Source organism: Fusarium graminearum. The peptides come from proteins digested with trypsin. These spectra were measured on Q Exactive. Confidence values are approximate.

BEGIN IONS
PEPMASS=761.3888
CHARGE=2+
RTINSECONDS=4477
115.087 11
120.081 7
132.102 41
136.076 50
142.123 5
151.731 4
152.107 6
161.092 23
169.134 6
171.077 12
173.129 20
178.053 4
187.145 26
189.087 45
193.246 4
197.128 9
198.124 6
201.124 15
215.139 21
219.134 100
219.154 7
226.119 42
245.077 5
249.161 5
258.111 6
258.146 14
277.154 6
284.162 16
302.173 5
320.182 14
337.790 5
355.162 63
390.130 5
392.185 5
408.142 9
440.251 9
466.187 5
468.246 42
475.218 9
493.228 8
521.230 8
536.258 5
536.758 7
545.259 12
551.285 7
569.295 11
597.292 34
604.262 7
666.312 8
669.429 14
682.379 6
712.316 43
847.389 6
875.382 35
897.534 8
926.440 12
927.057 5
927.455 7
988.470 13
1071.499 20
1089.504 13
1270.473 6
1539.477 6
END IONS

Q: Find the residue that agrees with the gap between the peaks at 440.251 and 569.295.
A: The gap comes to 129.044. The residue that fits is glutamate (E), residue mass 129.043.

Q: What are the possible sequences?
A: LTPQEIEDYLTSL
Estimated probability: 99%

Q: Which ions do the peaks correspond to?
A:
- y1, 132.102
- imm Y, 136.076
- a2, 187.145
- b2-H2O, 197.128
- y2-H2O, 201.124
- b2, 215.139
- y2, 219.134
- y3-H2O, 302.173
- y3, 320.182
- int(PQE), 355.162
- int(EDY-H2O), 390.130
- int(DYL), 392.185
- int(EDY), 408.142
- b4, 440.251
- int(PQEI), 468.246
- int(DYLT), 493.228
- b5-H2O, 551.285
- b5, 569.295
- int(PQEIE), 597.292
- b6, 682.379
- int(PQEIED), 712.316
- b8, 926.440
- b9-H2O, 1071.499
- b9, 1089.504

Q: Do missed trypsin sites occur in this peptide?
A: There are none.

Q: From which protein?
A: Proteasome subunit alpha type (FUG_LOCUS72900, A0A2H3GN39, Gibberella zeae), residues 267 to 279.